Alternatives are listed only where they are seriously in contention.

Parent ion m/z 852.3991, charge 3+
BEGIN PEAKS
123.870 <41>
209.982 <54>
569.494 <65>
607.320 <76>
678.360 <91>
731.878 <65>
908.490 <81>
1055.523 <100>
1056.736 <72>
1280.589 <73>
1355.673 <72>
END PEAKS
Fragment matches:
mz,ion
607.320,y6
678.360,y7 +A
1055.523,y10 +FTE
Candidates, best first:
* (+42.01)-MNNSAANSAAQVGEIFTEAGAAFNK, probability 60%

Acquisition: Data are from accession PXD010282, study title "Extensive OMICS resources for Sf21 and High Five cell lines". Species in the dataset: Spodoptera frugiperda and Trichoplusia ni. The sample: strain: High Five; material: cells; extract: tryptic peptides, high pH reversed-phase prefractionated; method: MaxQuant Andromeda peak list, HCD FTMS. Digestion of the proteins employed trypsin. Where isotope peaks gave a fragment's charge, it was converted to its singly charged m/z.